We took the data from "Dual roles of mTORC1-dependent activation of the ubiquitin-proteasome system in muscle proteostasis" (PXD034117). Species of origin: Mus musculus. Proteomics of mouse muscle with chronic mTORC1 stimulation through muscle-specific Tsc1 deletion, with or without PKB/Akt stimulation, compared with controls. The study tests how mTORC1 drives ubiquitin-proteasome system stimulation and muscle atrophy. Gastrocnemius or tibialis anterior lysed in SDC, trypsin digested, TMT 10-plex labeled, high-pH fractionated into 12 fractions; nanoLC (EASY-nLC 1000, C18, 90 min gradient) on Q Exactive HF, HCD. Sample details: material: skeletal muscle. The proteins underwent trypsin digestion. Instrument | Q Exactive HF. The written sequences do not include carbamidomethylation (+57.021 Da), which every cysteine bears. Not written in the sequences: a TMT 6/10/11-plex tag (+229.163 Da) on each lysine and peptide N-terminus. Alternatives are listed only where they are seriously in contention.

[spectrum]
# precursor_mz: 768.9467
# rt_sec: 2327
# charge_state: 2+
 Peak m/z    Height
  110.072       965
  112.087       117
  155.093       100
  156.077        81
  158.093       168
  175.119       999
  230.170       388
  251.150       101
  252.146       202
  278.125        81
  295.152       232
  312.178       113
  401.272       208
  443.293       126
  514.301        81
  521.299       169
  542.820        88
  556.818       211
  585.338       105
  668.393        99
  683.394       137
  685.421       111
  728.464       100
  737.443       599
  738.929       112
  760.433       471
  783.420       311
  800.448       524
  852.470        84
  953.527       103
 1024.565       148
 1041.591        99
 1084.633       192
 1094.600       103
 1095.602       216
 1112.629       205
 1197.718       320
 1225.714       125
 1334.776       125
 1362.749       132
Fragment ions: imm(H) = 110.072 | imm(R-17) = 112.087 | y1-17 = 158.093 | y1 = 175.119 | cleaved tag = 230.170 | LH internal = 251.150 | y2-17 = 295.152 | y2 = 312.178 | b2 = 443.293 | b8^2+ = 521.299 | b9^2+ = 556.818 | b4-17 = 668.393 | b4 = 685.421 | y7 = 737.443 | precursor-17^2+ = 760.433 | b5-17 = 783.420 | b5 = 800.448 | y8 = 852.470 | b7-17 = 953.527 | b8-17 = 1024.565 | b8 = 1041.591 | a9 = 1084.633 | y10 = 1094.600 | b9-17 = 1095.602 | b9 = 1112.629 | a10 = 1197.718 | b10 = 1225.714
Proposed peptides:
1) GRLEDLGAALHR 99%
Molecular formula: C63[13C]4H114N21[15N]O19; Theoretical neutral mass: 1535.8735 Da; Precursor error: +3.5 ppm; Intensity explained: 82%; Stretches of unproven order: G1-R2, L3-E4, L6-A8